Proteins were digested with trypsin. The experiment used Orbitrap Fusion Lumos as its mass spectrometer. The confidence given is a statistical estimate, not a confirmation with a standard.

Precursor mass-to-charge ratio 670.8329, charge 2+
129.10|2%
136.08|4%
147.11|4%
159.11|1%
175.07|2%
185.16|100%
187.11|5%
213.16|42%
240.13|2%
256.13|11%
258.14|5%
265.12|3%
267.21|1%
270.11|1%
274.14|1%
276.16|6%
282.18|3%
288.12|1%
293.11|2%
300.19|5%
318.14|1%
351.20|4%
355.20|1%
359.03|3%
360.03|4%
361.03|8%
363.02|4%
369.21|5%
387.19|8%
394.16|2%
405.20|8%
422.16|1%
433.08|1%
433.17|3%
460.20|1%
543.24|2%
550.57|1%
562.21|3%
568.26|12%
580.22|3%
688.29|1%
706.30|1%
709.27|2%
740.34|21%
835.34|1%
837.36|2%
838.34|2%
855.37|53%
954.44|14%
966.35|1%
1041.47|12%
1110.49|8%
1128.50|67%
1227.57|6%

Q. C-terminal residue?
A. Lysine, symbol K.

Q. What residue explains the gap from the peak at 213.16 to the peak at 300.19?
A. The difference is 87.03, which corresponds to serine (S), residue mass 87.03.

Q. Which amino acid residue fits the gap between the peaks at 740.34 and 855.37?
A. The residue mass of aspartate (D) is 115.03, which matches the gap of 115.03.

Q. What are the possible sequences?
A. IVSSVDATYEEK (very strong, 99%)

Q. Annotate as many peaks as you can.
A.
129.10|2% y1-H2O
136.08|4% Imm-Y
147.11|4% y1
159.11|1% int VS-CO
175.07|2% int SS
185.16|100% a2
187.11|5% int VS
213.16|42% b2
240.13|2% none
256.13|11% int VSS-H2O
258.14|5% y2-H2O
265.12|3% int TY
267.21|1% none
270.11|1% int DAT-H2O
274.14|1% int VSS
276.16|6% y2
282.18|3% b3-H2O
288.12|1% int DAT
293.11|2% int YE
300.19|5% b3
318.14|1% none
351.20|4% none
355.20|1% none
359.03|3% none
360.03|4% none
361.03|8% none
363.02|4% none
369.21|5% b4-H2O
387.19|8% y3-H2O
394.16|2% int TYE
405.20|8% y3
422.16|1% int YEE
433.08|1% none
433.17|3% none
460.20|1% none
543.24|2% none
550.57|1% none
562.21|3% none
568.26|12% y4
580.22|3% none
688.29|1% none
706.30|1% none
709.27|2% none
740.34|21% y6
835.34|1% none
837.36|2% y7-H2O
838.34|2% y7-NH3
855.37|53% y7
954.44|14% y8
966.35|1% none
1041.47|12% y9
1110.49|8% y10-H2O
1128.50|67% y10
1227.57|6% y11